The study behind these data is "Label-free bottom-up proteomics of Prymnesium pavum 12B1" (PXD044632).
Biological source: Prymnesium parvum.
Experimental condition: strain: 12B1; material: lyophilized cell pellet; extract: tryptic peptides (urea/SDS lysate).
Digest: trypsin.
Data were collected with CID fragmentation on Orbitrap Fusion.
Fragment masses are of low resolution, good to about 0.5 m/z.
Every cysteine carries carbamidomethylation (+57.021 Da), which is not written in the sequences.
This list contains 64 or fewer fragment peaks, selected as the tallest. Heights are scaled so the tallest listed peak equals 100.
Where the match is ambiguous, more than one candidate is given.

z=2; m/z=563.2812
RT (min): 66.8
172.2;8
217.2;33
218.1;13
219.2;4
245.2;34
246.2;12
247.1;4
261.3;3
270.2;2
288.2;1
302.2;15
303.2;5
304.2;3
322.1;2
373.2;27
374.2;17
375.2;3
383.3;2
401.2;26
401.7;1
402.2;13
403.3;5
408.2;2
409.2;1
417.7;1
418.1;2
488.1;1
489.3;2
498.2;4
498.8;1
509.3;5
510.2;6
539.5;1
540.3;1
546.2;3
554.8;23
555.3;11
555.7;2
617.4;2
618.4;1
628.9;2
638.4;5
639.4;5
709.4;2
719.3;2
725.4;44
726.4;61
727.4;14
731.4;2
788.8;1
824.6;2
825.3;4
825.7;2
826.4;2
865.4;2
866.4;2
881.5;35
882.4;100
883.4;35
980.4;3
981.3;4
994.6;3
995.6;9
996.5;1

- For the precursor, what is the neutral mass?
  M = (m/z − 1.00728) × 2 = 1124.548 Da.

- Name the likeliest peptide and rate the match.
  MLGVSETFNK [0.99]

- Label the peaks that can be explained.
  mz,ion
725.4,y(6)
881.5,y(8)
245.2,b(2)
217.2,a(2)
373.2,a(4)
401.2,b(4)
302.2,b(3)
638.4,y(5)
509.3,y(4)
994.6,y(9)
261.3,y(2)
617.4,b(6)
865.4,b(8)
408.2,y(3)

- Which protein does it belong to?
  Glutathione transferase (AB1Y20_019016, A0AB34JQ96), residues 1 to 10.

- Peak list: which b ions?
  b2, b3, b4, b6 and b8.

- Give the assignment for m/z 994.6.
  The m/z 994.6 peak is y(9), meaning the last 9 residues (LGVSETFNK), charge 1+.